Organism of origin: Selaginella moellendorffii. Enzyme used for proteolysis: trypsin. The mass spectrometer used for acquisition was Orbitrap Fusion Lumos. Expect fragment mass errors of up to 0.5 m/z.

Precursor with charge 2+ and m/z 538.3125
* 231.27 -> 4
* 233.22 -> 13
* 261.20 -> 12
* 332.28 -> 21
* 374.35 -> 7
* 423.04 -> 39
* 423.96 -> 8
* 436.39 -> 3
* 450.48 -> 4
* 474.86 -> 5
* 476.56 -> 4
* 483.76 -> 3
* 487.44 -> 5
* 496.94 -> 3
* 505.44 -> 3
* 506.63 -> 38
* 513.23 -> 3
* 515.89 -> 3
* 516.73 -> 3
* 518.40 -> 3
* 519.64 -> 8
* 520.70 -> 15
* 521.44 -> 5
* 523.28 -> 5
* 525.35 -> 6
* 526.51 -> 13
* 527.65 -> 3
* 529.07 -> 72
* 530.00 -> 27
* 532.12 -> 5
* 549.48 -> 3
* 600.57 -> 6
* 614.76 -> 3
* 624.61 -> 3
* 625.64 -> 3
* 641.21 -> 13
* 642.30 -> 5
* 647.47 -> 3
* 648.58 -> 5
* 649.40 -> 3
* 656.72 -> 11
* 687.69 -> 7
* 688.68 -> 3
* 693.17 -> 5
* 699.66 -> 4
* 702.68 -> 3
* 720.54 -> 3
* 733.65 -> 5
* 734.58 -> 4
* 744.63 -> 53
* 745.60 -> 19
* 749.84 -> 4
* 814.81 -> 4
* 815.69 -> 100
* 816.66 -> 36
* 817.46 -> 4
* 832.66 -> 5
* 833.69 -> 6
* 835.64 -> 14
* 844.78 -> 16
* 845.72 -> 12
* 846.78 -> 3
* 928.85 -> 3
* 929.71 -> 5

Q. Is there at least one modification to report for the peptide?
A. Yes. Present: oxidation on M1.

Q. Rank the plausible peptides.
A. M[+15.9949]IAGSLIGGIK
ID confidence: 0.99

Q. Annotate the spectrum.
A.
233.22,a(2)
261.20,b(2)
332.28,b(3)
374.35,y(4)
487.44,y(5)
529.07,precursor-H2O++
600.57,y(6)
702.68,b(7)
744.63,y(8)
745.60,y(8) iso1
815.69,y(9)
929.71,b(10)

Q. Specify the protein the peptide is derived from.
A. Enoyl reductase (ER) domain-containing protein (SELMODRAFT_426904, D8SXV9), residues 295 to 305 (other genes whose proteins hold it: 1).

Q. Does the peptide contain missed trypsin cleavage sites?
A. None were missed.

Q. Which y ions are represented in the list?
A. y4, y5, y6, y8 and y9.

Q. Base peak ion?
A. m/z 815.69 is identified as y(9), representing the last 9 residues (AGSLIGGIK), charge 1+.